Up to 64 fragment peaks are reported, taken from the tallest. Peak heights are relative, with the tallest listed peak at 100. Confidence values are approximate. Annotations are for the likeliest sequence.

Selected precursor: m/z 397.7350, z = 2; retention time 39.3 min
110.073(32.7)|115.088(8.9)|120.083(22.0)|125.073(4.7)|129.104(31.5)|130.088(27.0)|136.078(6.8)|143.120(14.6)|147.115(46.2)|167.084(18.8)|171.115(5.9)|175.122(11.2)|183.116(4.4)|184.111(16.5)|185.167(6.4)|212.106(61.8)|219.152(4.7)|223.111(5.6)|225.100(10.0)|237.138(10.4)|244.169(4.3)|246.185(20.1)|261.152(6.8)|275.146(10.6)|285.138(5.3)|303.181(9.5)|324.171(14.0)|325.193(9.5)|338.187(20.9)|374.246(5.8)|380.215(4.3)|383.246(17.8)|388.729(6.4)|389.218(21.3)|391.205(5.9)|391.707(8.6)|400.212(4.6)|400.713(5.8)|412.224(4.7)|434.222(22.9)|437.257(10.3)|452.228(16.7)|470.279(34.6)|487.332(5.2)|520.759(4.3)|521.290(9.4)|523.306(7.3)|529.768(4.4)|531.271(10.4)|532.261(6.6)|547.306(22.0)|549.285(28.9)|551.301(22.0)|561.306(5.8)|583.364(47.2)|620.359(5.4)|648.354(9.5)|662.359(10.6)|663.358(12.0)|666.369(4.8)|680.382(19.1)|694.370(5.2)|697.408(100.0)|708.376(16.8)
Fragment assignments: 110.073 [imm H]; 129.104 [y1-H2O]; 130.088 [y1-NH3]; 147.115 [y1]; 184.111 [a2]; 212.106 [b2]; 225.100 [int(SH)]; 237.138 [int(HV)]; 246.185 [y2]; 275.146 [b5++]; 324.171 [int(SHV)]; 325.193 [b3]; 338.187 [int(LSH)]; 383.246 [y3]; 388.729 [prec-H2O++]; 389.218 [prec-NH3++]; 412.224 [b4]; 437.257 [int(LSHV)]; 452.228 [int(NLSH)]; 470.279 [y4]; 521.290 [a5]; 531.271 [b5-H2O]; 532.261 [b5-NH3]; 549.285 [b5]; 583.364 [y5]; 620.359 [a6]; 648.354 [b6]; 680.382 [y6-NH3]; 697.408 [y6]
Matches: {"PNLSHVK": "99%"}
Molecular formula: C35H59N11O10
Calculated mass: 793.4446 Da
Explained intensity: 67%
Bond coverage: 6 of 6
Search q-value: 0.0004

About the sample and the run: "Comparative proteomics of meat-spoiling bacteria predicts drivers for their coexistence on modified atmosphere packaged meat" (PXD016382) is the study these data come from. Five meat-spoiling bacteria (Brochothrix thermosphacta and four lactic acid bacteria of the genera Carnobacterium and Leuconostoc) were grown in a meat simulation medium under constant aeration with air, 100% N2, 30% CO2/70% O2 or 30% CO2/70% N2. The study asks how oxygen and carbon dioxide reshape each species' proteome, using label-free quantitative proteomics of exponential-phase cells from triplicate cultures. Sample details: material: bacterial cells; medium: meat simulation medium; time: exponential growth phase. The protease here was trypsin. Precursors were fragmented using HCD; instrument: Q Exactive HF-X.